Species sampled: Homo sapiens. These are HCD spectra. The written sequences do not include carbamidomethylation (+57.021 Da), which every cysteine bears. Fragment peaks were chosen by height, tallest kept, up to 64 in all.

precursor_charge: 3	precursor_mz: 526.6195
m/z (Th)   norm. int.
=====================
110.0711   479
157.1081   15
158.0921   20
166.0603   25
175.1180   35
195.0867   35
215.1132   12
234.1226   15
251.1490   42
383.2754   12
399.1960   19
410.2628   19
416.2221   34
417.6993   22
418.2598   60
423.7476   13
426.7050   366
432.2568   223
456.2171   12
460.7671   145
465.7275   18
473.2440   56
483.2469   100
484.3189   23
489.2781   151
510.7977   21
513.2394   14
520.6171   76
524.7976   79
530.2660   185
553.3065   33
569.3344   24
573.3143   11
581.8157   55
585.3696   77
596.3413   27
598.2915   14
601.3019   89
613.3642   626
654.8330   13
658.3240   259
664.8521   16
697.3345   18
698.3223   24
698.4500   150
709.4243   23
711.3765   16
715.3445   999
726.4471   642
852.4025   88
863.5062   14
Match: RLLTEIHGGAGGPSGR
Confidence: very strong
Next best: none
Modified residues: none; Formula: C66H112N24O21; Calculated mass: 1576.8434 Da; Explained intensity: 97%; Source protein: Ubiquitin-conjugating enzyme E2 S (UBE2S, Q16763); Protein positions: 149-164; Protein's organism: Homo sapiens; Measured neutral mass: 1576.837 Da; Residues whose order the peaks leave open: P13-G15
Identified fragments:
175.1180  y1
416.2221  y4
473.2440  y5
530.2660  y6
601.3019  y7
658.3240  y8
715.3445  y9
852.4025  y10
426.7050  y10 2+
483.2469  y11 2+
598.2915  y13 2+
654.8330  y14 2+
711.3765  y15 2+
383.2754  b3
484.3189  b4
613.3642  b5
726.4471  b6
863.5062  b7
432.2568  b7 2+
460.7671  b8 2+
489.2781  b9 2+
524.7976  b10 2+
553.3065  b11 2+
581.8157  b12 2+
157.1081  y1-H2O
158.0921  y1-NH3
215.1132  y2-NH3
399.1960  y4-NH3
456.2171  y5-NH3
513.2394  y6-NH3
697.3345  y9-H2O
698.3223  y9-NH3
417.6993  y10-H2O 2+
596.3413  b5-NH3
709.4243  b6-NH3
423.7476  b7-NH3 2+
664.8521  b14-H2O 2+
585.3696  a5
698.4500  a6
520.6171  precursor-H2O 3+
195.0867  internal HG
251.1490  internal IH
110.0711  imm H